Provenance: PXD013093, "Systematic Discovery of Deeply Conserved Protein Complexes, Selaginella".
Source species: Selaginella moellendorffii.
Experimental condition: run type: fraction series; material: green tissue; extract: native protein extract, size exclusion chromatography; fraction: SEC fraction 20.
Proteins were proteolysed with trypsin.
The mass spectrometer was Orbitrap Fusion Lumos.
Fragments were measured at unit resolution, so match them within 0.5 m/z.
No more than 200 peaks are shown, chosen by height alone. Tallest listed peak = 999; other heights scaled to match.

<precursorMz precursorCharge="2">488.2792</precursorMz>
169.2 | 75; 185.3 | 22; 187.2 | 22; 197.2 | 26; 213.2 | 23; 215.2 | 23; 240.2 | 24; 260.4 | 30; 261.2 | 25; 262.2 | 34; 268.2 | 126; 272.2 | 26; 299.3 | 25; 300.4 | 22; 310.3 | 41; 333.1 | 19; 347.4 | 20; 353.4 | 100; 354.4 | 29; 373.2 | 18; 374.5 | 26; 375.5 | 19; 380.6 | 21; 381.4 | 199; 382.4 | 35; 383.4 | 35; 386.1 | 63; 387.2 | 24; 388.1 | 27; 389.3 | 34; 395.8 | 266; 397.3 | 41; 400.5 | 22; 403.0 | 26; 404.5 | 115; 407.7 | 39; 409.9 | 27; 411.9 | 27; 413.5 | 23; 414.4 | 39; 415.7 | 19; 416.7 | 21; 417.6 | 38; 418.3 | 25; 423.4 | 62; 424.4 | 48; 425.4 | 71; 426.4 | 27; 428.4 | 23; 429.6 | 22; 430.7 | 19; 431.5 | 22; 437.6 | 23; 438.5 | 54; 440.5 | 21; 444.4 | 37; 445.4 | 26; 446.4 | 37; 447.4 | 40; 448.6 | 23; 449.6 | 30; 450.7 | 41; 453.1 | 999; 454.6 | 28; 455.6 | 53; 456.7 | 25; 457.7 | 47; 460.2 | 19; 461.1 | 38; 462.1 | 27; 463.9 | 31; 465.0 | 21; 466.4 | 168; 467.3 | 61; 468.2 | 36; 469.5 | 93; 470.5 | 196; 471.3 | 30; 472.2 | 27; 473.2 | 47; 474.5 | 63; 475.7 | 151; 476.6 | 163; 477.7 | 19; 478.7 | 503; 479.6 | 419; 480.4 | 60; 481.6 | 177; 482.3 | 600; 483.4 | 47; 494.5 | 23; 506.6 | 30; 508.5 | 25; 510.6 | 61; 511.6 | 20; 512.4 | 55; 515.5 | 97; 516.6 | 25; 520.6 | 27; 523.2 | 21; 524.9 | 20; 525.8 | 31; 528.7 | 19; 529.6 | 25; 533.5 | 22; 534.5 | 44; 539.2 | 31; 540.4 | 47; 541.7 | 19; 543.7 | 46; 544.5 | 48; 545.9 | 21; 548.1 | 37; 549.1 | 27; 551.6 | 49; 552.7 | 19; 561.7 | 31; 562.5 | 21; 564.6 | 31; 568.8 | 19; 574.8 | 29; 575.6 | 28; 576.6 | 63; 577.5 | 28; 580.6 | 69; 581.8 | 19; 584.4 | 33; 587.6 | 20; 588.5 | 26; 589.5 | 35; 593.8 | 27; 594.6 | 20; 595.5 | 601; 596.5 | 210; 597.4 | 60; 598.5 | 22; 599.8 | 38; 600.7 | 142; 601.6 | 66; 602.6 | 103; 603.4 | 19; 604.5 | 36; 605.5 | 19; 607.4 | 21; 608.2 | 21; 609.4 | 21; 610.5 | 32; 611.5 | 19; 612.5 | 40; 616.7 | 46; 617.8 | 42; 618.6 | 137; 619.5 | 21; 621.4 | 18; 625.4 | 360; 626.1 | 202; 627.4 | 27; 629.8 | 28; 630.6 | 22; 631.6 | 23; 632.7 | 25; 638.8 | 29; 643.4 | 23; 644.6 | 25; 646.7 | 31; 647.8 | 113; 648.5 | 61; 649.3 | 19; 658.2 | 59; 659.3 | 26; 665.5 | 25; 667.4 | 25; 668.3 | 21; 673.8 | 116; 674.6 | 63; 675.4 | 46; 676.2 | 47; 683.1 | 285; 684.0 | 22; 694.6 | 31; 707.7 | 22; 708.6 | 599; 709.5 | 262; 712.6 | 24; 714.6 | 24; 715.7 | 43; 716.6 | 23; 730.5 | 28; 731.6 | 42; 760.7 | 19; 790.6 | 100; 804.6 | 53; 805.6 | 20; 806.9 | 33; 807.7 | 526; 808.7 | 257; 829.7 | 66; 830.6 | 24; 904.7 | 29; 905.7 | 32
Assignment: APVILGYDK
How sure: 99%
Mods: none; Formula: C46H74N10O13; Monoisotopic mass: 974.5437 Da; Precursor mass error: +0.2 ppm; Share of listed intensity explained: 37%; Source protein: DUF3598 domain-containing protein (SELMODRAFT_410951, D8RHI8); Organism: Selaginella moellendorffii; Order not fixed by the main ion series: D8-K9
Peak assignments: b2 169.2; b3 268.2; a4 353.4; b4 381.4; b4+i 382.4; y7(2+) 404.5; y3 425.4; y3+i 426.4; y8(2+) 453.1; y4 482.3; y4+i 483.4; b5 494.5; b6 551.6; b6+i 552.7; y5 595.5; y5+i 596.5; y6 708.6; y6+i 709.5; b7 714.6; y7-17 790.6; y7 807.7; y7+i 808.7